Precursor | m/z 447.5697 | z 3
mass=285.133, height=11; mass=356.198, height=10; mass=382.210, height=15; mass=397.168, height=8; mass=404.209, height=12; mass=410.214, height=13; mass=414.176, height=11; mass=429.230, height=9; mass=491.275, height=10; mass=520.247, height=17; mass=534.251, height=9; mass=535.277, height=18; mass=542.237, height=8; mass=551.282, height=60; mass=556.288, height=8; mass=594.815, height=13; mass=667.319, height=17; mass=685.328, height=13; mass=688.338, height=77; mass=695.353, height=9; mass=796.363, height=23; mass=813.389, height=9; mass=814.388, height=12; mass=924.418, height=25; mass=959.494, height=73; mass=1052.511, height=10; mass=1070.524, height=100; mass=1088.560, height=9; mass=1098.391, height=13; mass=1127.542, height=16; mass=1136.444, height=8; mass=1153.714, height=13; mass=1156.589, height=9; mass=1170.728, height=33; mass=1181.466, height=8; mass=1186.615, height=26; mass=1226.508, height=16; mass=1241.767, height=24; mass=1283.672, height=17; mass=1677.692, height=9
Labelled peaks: 404.209 is y3 +EQK | 551.282 is y4 +F | 688.338 is y5 +H | 959.494 is y8 +GTI | 1186.615 is y10 +VQ | 1283.672 is y11 +P | 382.210 is b4 | 534.251 is y4-NH3 | 1070.524 is y9-NH3 | 535.277 is y9-H2O++ | 285.133 is int HF | 414.176 is int HFE | 542.237 is int HFEQ
Peptide call: GPVQGTIHFEQK
Confidence: 0.99
Modifications: none | Elemental formula: C60H93N17O18 | Precursor mass error: -0.9 ppm | Intensity explained: 54% | Cleavages seen: 6 of 11 | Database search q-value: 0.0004 | Protein match: Superoxide dismutase [Cu-Zn] (Sod1, P08228) | Species: Mus musculus | Specificity: one end was not made by the enzyme | Stretches of unproven order: V3-Q4, G5-I7, E10-K12

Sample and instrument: The origin of the sample is Mus musculus. Sample conditions: treatment: proximity-dependent biotinylation of Lima1 interactors; extract: anti-biotin antibody enrichment of biotinylated peptides. The enzyme used for digestion was trypsin. The experiment used timsTOF Pro as its mass spectrometer. The software merged each recognised isotope cluster into one peak at charge 1.